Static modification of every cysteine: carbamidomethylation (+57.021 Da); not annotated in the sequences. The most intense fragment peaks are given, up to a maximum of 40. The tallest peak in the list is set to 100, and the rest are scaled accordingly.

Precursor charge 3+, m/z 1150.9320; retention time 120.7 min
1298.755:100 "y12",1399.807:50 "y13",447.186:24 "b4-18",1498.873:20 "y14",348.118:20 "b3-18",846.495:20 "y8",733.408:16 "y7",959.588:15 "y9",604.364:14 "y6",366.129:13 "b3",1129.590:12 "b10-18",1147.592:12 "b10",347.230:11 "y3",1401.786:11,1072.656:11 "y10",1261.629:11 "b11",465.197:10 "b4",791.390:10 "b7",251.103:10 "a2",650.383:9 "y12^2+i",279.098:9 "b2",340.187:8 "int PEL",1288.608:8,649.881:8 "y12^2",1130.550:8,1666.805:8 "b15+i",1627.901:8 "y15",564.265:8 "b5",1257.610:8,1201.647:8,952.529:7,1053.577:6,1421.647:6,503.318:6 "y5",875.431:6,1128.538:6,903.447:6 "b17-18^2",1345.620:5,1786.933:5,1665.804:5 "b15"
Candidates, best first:
1. DYSVVNLDKLNGFAEGTEVTPELLLETGVISK	secure, 99%
Modified residues: none
Molecular formula: C154H248N36O53
Explained intensity: 84%
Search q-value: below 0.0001
Protein match: Large ribosomal subunit protein uL15 (rplO, A0ABN3ZFF4)
Organism: Bacillus atrophaeus
Observed mass: 3449.774 Da
Residues the ladder does not order: D1-Y2, N6-L7, D8-L10, G12-E15, G16-T17, P21-E22, G28-V29, I30-K32

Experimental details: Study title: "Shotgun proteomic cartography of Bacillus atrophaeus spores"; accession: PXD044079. Organism(s): Bacillus atrophaeus ATCC 9372. Recorded for this sample: strain: ATCC 9372; material: spores; extract: SDS-PAGE single band, trypsin digest. Digestion enzyme: trypsin. The measurements were made on Q Exactive HF.